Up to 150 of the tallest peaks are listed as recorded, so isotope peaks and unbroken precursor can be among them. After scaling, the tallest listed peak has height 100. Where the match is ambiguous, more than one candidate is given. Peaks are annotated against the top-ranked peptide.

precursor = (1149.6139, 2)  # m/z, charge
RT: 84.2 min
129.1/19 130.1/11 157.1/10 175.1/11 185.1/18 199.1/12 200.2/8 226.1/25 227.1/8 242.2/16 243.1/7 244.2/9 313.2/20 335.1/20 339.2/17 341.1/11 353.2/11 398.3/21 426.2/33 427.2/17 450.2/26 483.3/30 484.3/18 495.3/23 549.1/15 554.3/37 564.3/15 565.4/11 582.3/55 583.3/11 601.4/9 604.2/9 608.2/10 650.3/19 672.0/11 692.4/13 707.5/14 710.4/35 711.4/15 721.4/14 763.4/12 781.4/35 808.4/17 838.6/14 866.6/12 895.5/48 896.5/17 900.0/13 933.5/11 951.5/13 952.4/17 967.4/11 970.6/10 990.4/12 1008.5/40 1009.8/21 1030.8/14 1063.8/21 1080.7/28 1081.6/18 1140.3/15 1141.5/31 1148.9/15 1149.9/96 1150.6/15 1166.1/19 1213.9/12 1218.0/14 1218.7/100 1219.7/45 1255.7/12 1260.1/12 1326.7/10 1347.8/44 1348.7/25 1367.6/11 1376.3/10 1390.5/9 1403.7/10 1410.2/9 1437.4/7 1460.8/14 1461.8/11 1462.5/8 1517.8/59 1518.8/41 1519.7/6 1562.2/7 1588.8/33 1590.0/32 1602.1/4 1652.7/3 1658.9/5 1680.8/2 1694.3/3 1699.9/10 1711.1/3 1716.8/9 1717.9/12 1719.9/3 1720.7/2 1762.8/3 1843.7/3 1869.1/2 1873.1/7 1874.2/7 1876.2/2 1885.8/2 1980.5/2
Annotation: 129.1 y1-H2O, 157.1 a2, 185.1 b2, 313.2 b3, 335.1 y3, 398.3 a4, 426.2 b4, 450.2 y4, 483.3 b5, 554.3 a6, 564.3 b6-H2O, 582.3 b6, 583.3 b6 iso1, 650.3 y6, 692.4 b7-H2O, 710.4 b7, 711.4 b7 iso1, 721.4 y7, 763.4 b8-H2O, 781.4 b8, 808.4 y8, 895.5 y9, 896.5 y9 iso1, 933.5 b10-H2O, 951.5 b10, 1008.5 y10, 1080.7 b11, 1081.6 b11 iso1, 1141.5 parent-NH3(2+), 1218.7 y12, 1219.7 y12 iso1, 1347.8 y13, 1348.7 y13 iso1, 1403.7 b14, 1460.8 y14, 1461.8 y14 iso1, 1517.8 y15, 1518.8 y15 iso1, 1588.8 y16, 1590.0 y16 iso1, 1699.9 y17-NH3, 1716.8 y17, 1717.9 y17 iso1, 1873.1 y19, 1874.2 y19 iso1
Proposed peptide: SPQLGVQAGLEPILSSATVDSTK [almost certain]
Formula: C99H168N26O36; Calculated monoisotopic mass: 2297.2115 Da; Explained intensity: 60%; Cleavages seen: 17 of 22; Protein match: Ankyrin repeat and LEM domain-containing protein 2 (Ankle2, Q6P1H6); Protein positions: 820-842; Organism: Mus musculus; Precursor neutral mass: 2297.213 Da; Stretches of unproven order: S1-P2, P12-I13, T18-V19, S21-K23

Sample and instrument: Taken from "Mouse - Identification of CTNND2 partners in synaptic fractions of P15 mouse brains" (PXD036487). The sample is from Mus musculus. Sample details: strain: Swiss; material: brain synaptic membrane fraction; time: postnatal day 15. The digestion used trypsin. Instrument and fragmentation method: Orbitrap Fusion, HCD. Fragment m/z values are accurate only to about 0.5.